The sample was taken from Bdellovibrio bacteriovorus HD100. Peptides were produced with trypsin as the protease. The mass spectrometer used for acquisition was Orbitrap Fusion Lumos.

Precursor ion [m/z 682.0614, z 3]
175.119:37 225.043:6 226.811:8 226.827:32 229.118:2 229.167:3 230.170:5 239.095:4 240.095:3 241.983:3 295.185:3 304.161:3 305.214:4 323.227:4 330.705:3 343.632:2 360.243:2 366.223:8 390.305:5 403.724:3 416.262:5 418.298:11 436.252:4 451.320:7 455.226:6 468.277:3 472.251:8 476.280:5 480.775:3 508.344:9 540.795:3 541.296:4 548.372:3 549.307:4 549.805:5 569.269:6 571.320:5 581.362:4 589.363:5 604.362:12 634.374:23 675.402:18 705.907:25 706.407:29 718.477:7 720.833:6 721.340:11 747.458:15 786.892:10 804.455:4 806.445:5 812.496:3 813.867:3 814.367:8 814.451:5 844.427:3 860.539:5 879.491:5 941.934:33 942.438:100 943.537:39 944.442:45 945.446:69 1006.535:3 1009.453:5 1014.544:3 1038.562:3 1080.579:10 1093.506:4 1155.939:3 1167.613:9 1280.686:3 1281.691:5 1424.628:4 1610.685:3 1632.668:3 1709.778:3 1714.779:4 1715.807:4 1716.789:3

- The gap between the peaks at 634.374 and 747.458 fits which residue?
  The residue matching the gap of 113.084 is leucine or isoleucine (L/I), residue mass 113.084.

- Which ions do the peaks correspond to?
  175.12 [y1+], 416.26 [y3+], 549.31 [y9++], 705.91 [y12++], 418.30 [b1+], 634.37 [b3+], 747.46 [b4+], 860.54 [b5+], 1080.58 [y9-NH3+], 540.80 [y9-NH3++], 1167.61 [y10-NH3+], 1280.69 [y11-NH3+], 806.45 [b12-NH3++], 390.31 [a1+], 305.21 [tag ion], 541.30 [y9-NH3++ 13C], 549.81 [y9++ 13C], 706.41 [y12++ 13C], 1281.69 [y11-NH3+ 13C]

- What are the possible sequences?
  (+304.21)-LTDIISPAERVEQLR (near certain, 99%)
Probable second peptide in the scan: (+304.21)-NGISQVGAVASWPIADR/3 at m/z 682.37, with 476.28 [b2+], 571.32 [y5+], 589.36 [b3+], 804.46 [b5+], 844.43 [y7+]